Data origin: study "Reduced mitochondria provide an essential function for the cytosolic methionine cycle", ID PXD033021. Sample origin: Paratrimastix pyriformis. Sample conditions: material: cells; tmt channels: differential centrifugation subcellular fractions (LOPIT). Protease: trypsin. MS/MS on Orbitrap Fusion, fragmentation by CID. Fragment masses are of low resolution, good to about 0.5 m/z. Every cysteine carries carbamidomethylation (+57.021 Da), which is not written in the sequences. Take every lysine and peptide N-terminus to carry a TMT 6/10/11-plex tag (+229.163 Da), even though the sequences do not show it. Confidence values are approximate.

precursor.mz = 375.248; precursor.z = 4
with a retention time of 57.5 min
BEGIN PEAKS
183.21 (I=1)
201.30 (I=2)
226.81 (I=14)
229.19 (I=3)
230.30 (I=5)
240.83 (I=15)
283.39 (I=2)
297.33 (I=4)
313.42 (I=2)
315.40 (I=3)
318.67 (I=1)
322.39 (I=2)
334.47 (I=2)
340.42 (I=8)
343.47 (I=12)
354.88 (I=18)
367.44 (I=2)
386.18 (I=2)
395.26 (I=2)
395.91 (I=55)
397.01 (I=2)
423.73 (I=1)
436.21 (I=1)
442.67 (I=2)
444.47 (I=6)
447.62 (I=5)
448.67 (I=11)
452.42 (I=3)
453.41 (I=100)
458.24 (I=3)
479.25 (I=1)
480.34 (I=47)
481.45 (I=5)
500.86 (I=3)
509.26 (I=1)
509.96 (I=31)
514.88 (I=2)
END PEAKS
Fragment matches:
- 240.83: b2++
- 340.42: y5+++
- 343.47: b1
- 354.88: b4++
- 395.91: y3++
- 452.42: a2
- 453.41: y4++
- 480.34: b2
- 481.45: b2 isotope
- 509.96: y5++
Proposed peptides:
  IHLDGKK (confidence 0.95)
Molecular formula: C60[13C]12H123N14[15N]3O16
Matched intensity: 77%
Bond coverage: 4 of 6
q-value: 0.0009
Protein match: 40S ribosomal protein S7 (PAPYR_4824, A0ABQ8UJ93)
Species: Paratrimastix pyriformis
Neutral mass: 1496.963 Da